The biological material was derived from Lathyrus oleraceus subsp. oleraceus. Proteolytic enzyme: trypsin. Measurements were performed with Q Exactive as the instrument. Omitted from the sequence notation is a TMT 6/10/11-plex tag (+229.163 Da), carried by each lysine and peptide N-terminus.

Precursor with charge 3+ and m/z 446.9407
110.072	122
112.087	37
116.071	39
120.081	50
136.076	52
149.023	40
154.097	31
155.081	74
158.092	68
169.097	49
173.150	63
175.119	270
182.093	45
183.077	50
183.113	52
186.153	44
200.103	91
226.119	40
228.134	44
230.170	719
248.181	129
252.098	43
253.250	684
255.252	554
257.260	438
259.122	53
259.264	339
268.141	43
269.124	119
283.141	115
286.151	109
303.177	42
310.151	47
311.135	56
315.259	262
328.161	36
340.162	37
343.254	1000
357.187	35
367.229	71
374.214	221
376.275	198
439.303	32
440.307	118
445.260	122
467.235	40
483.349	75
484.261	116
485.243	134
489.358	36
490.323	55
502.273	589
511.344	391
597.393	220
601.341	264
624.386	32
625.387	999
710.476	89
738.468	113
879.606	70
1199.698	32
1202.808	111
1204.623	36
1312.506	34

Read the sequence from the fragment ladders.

The 3+ precursor at m/z 446.9407 corresponds to a neutral mass of 1337.800 Da.

y series, reading in from the C-terminus, initial value water plus a proton (19.018):
y1 175.119: +156.101 = R
y2 303.177: +128.058 = Q
y3 374.214: +71.037 = A
y4 502.273: +128.059 = Q
y5 601.341: +99.068 = V
Between the last y ion and the whole peptide (MH+): 737.47 = an unread stretch

Series: b; read from: N-terminus; start: a proton (1.007):
b1 343.254: +342.247 = L/I with the terminal +229.16
b2 440.307: +97.053 = P
b3 511.344: +71.037 = A
b4 625.387: +114.043 = N
b5 738.468: +113.081 = L/I

matched_peptide = LPANLVQAQR; calculated_mass = 1337.798 Da. These steps cannot tell L from I.

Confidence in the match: high
Peak labels: y1 +R = 175.119 | y2 +Q = 303.177 | y3 +A = 374.214 | y4 +Q = 502.273 | y5 +V = 601.341 | b1 +L = 343.254 | b2 +P = 440.307 | b3 +A = 511.344 | b4 +N = 625.387 | b5 +L = 738.468 | y1-NH3 = 158.092 | y2-NH3 = 286.151 | y3-NH3 = 357.187 | y4-H2O = 484.261 | y4-NH3 = 485.243 | a1 = 315.259 | a3 = 483.349 | a4 = 597.393 | a5 = 710.476 | PA internal = 169.097 | QA internal = 200.103 | NL internal = 228.134 | PAN internal = 283.141 | QAQ internal = 328.161 | Imm-R-NH3 = 112.087 | tag ion = 230.170